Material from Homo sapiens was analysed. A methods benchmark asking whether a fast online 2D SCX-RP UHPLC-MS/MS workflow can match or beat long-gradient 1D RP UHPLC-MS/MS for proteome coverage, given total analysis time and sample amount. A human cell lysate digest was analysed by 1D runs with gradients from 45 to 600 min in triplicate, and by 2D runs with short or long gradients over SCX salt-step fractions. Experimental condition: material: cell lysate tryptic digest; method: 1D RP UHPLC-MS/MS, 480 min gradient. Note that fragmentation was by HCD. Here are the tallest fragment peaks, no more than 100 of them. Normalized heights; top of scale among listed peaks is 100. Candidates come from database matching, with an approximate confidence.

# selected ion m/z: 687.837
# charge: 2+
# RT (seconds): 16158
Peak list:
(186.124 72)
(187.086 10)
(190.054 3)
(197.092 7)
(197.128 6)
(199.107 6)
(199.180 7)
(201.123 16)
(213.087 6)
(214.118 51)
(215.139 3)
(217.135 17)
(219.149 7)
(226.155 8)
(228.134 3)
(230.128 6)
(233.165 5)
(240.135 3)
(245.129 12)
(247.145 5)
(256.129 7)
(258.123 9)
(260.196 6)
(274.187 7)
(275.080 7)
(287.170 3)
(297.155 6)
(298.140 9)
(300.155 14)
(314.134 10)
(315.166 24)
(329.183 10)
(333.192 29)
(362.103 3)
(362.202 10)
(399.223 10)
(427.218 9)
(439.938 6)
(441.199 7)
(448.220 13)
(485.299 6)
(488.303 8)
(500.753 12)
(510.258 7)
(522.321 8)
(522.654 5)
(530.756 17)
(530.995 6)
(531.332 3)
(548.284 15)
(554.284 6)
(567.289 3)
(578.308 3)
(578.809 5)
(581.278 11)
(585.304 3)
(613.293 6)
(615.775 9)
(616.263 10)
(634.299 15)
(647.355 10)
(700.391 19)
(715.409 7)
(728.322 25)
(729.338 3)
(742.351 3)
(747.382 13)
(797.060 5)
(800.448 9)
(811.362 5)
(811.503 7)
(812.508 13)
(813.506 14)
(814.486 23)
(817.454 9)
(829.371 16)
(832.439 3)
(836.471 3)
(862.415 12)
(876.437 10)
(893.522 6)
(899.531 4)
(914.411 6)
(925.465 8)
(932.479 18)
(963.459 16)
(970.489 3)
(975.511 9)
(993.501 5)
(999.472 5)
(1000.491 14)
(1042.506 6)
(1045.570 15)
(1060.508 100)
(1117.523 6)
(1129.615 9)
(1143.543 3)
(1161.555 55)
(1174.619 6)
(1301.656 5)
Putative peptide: NVTPTDLWDWK
Posterior probability: 0.99
PTMs: none | Theoretical neutral mass: 1373.6616 Da | Share of listed intensity explained: 50% | Observed mass: 1373.659 Da | Order taken from the database: N1-V2, W10-K11
What each peak is:
a2 186.124
b2-NH3 197.092
int TP 199.107
int VT 201.123
b2 214.118
a3 287.170
b3-H2O 297.155
b3-NH3 298.140
int TPT 300.155
int PTD 314.134
b3 315.166
y2 333.192
int VTPT 399.223
int PTDL 427.218
y3 448.220
y8²⁺ 530.756
y9²⁺ 581.278
int PTDLW 613.293
y4 634.299
int PTDLWD 728.322
y5 747.382
y6 862.415
y7 963.459
y8-H2O 1042.506
y8 1060.508
y9-H2O 1143.543
y9 1161.555